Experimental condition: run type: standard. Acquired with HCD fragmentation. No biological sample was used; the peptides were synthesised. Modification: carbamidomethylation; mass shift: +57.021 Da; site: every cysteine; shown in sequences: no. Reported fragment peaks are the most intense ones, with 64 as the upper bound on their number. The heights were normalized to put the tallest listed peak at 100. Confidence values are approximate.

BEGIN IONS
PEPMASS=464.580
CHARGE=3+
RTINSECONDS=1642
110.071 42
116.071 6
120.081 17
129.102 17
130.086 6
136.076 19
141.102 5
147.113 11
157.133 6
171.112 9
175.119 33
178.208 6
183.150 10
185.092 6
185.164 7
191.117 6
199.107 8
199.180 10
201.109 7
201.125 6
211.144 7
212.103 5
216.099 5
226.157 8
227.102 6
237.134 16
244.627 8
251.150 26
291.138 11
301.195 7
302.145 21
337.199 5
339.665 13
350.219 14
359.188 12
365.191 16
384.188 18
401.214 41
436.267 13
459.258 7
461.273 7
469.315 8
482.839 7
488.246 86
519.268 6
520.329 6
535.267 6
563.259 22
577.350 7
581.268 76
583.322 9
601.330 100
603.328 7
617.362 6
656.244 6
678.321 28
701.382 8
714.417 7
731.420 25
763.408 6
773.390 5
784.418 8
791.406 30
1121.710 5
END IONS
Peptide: LHSQDPLLSPER (confidence 99%)
Monoisotopic mass: 1390.7205 Da
Matched intensity: 64%
Bonds covered: 7 of 11
Neutral mass: 1390.718 Da
Order taken from the database: L1-H2, S3-D5, P10-E11
Assigned peaks: 110.071 imm H, 175.119 y(1)+, 183.150 int(PL-CO), 185.092 int(SP), 199.107 int(PE-CO), 201.109 y(3)++, 201.125 int(LS), 211.144 int(PL), 216.099 int(SQ), 227.102 int(PE), 244.627 y(4)++, 251.150 b(2)+, 291.138 b(5)++, 339.665 b(6)++, 384.188 y(3)-NH3+, 401.214 y(3)+, 488.246 y(4)+, 519.268 y(9)-NH3++, 563.259 b(5)-H2O+, 581.268 b(5)+, 583.322 y(5)-H2O+, 601.330 y(5)+, 678.321 b(6)+, 714.417 y(6)+, 763.408 a(7)+, 773.390 b(7)-H2O+, 791.406 b(7)+